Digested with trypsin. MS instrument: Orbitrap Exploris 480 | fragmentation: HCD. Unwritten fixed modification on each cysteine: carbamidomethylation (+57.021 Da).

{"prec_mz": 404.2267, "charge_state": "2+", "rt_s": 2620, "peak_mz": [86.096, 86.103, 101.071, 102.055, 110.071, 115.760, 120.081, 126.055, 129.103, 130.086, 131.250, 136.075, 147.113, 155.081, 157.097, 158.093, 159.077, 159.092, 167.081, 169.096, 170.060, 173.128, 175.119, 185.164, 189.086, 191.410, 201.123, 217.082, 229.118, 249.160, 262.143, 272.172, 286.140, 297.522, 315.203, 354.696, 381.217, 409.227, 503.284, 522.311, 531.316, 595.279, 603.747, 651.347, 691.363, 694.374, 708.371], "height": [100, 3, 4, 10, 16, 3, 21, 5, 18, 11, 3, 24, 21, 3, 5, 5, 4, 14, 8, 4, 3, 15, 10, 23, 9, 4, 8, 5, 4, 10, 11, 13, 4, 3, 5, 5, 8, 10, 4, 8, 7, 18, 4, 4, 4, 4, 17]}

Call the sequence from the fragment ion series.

From precursor m/z 404.2267 and charge 2+, the neutral mass comes to 806.439 Da.

Series: y; read from: C-terminus; start: water plus a proton (19.018):
y1 175.119: +156.101 = R
y2 272.172: +97.053 = P
y3 409.227: +137.055 = H
y4 522.311: +113.084 = L/I
y5 651.347: +129.036 = E
y6 708.371: +57.024 = G
From: last y ion; to: whole peptide (MH+); difference: 99.08 = V

b ions, from the N-terminus, starting at a proton (1.007):
b? 157.097: +156.090 = possibly R, or G + V (order not shown)
b? 286.140: +129.043 = E

The sequence assigned to this spectrum is VGELHPR, and its computed mass is 806.440 Da. Note that the steps do not separate L from I.

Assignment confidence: 99%
Ions assigned:
175.12 → y1
272.17 → y2
409.23 → y3
522.31 → y4
651.35 → y5
708.37 → y6
354.70 → y6(2+)
157.10 → b2
286.14 → b3
158.09 → y1-17
691.36 → y6-17
381.22 → b4-18
129.10 → a2
86.10 → imm L/I
102.06 → imm E
110.07 → imm H